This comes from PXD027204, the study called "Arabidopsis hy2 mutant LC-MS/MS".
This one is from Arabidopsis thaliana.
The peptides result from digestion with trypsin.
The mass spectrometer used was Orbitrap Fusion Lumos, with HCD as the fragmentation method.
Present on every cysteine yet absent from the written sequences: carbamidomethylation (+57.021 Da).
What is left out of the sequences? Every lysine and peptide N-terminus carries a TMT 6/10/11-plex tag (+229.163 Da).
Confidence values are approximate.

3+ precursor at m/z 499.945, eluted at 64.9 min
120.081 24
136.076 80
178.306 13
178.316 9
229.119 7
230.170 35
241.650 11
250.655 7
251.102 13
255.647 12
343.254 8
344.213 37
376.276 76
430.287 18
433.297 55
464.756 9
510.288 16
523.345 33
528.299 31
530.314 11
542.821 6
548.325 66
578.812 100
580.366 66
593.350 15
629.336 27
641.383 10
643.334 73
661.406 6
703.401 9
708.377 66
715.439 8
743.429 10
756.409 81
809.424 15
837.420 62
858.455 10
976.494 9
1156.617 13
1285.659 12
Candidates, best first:
#1 ISYDELDGK [99%]
Elemental formula: C61[13C]8H110N12[15N]2O22; Calculated monoisotopic mass: 1496.8128 Da; Backbone bonds with an ion: 8 of 8; Observed mass: 1496.813 Da; Order not shown by the fragments: none
Annotated peaks:
m/z 376.276: y1
m/z 433.297: y2
m/z 548.325: y3
m/z 661.406: y4
m/z 343.254: b1
m/z 430.287: b2
m/z 593.350: b3
m/z 708.377: b4
m/z 837.420: b5
m/z 530.314: y3-H2O
m/z 809.424: a5
m/z 136.076: imm. Y
m/z 230.170: tag ion
Further peaks fit a co-eluting peptide: NPSLDYGFK [z=3] - y2 523.345, b3 528.299, y3 580.366, b4 641.383, y4 743.429, b5 756.409, y5 858.455, b7 976.494